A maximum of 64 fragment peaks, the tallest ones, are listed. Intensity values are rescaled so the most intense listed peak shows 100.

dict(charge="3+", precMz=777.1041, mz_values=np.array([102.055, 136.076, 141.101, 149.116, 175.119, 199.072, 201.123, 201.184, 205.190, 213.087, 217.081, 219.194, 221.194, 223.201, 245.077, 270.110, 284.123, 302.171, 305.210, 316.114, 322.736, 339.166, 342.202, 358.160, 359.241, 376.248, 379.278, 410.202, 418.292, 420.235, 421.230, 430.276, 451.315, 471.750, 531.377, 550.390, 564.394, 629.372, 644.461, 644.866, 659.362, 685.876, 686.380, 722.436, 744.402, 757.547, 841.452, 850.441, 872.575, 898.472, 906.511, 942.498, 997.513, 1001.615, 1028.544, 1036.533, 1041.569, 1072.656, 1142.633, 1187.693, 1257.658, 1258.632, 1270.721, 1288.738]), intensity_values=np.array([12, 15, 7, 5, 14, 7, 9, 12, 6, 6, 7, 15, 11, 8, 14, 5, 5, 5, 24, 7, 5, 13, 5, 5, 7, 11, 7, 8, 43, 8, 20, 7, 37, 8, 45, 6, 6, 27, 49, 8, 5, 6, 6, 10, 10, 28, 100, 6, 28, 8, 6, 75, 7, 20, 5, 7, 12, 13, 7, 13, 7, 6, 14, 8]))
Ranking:
1. (itraq8)-IIILDEADTVTPDAQAALR: very strong
Precursor mass error: +2.6 ppm
Share of listed intensity explained: 71%
Backbone bonds with an ion: 16 of 18
Organism: Phaeodactylum tricornutum
Order taken from the database: A14-Q15, A17-L18
Assigned peaks: 102.055 (imm E) | 175.119 (y1+) | 199.072 (int DT-H2O) | 201.123 (int TV) | 213.087 (int PD) | 217.081 (int DT) | 245.077 (int DE) | 284.123 (int PDA) | 302.171 (int TVT) | 305.210 (cleaved tag) | 316.114 (int DEA) | 342.202 (int ILD) | 358.160 (int LDE) | 359.241 (y3+) | 418.292 (b1+) | 421.230 (y8++) | 430.276 (y4+) | 471.750 (y9++) | 531.377 (b2+) | 629.372 (y6+) | 644.461 (b3+) | 744.402 (y7+) | 757.547 (b4+) | 841.452 (y8+) | 872.575 (b5+) | 942.498 (y9+) | 1001.615 (b6+) | 1041.569 (y10+) | 1072.656 (b7+) | 1142.633 (y11+) | 1187.693 (b8+) | 1257.658 (y12+) | 1270.721 (b9-H2O+) | 1288.738 (b9+)

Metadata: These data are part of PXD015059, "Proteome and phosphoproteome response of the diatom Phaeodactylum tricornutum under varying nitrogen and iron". In terms of species, the sample is from Phaeodactylum tricornutum. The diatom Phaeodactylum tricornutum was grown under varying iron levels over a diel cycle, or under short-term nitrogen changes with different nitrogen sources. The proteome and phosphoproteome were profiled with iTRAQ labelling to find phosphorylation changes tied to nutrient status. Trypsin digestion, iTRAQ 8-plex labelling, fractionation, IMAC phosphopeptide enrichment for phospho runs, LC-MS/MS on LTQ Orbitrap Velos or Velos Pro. Experimental condition: material: cells. Digestion: trypsin. Recorded on LTQ Orbitrap Velos.